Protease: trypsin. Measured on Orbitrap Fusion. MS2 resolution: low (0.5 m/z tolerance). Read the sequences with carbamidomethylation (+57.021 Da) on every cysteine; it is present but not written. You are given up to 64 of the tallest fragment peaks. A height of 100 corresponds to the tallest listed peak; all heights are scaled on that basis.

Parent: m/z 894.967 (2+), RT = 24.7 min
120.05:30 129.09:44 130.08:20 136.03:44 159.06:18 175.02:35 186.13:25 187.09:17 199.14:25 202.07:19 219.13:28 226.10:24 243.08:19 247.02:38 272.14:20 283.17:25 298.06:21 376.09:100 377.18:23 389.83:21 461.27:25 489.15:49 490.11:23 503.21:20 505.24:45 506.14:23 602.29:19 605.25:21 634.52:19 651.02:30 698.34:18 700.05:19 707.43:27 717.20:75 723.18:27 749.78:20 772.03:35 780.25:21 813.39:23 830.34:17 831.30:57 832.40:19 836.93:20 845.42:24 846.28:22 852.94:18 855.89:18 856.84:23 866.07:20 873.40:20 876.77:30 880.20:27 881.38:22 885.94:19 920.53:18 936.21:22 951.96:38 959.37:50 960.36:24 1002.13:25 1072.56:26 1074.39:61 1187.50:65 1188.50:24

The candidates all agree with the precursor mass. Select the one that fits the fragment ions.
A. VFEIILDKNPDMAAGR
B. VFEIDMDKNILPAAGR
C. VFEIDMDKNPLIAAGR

Answer: A
Number of matched b and y ions: 17 for A, 9 for B and 9 for C.

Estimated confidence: 0.99
Explained peaks:
F immonium	120.05
y1	175.02
a2	219.13
b2	247.02
b3	376.09
b3 iso1	377.18
a4	461.27
b4	489.15
y5	505.24
b5	602.29
y12 2+	651.02
b6-NH3 or y13-H2O 2+	698.34
y13 2+	707.43
y7	717.20
y14 2+	772.03
b7	830.34
y8	831.30
y8 iso1	832.40
y15 2+	845.42
parent-H2O 2+	885.94
y9	959.37
y9 iso1	960.36
b9	1072.56
y10	1074.39
y11	1187.50
y11 iso1	1188.50